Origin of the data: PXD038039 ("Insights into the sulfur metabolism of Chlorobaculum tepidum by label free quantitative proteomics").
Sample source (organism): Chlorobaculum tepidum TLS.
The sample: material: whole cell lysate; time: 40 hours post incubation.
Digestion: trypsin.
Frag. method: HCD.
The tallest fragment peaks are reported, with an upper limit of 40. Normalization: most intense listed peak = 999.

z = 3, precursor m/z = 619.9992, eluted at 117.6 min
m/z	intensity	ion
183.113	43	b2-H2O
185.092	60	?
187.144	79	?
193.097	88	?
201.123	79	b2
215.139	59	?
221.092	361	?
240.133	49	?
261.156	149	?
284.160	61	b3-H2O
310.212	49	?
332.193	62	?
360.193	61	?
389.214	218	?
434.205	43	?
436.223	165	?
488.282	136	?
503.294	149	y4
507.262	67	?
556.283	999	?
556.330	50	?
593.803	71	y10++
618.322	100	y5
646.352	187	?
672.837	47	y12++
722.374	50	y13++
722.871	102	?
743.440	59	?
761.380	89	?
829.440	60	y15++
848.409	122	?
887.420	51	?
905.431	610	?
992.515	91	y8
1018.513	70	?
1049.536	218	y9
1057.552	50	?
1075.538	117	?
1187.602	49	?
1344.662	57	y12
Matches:
1. VTTLVASHGFNIDTINR (near certain, 99%)
Elemental formula: C81H132N24O26
Mass error: +0.7 ppm
Explained intensity: 20%
Measured neutral mass: 1856.976 Da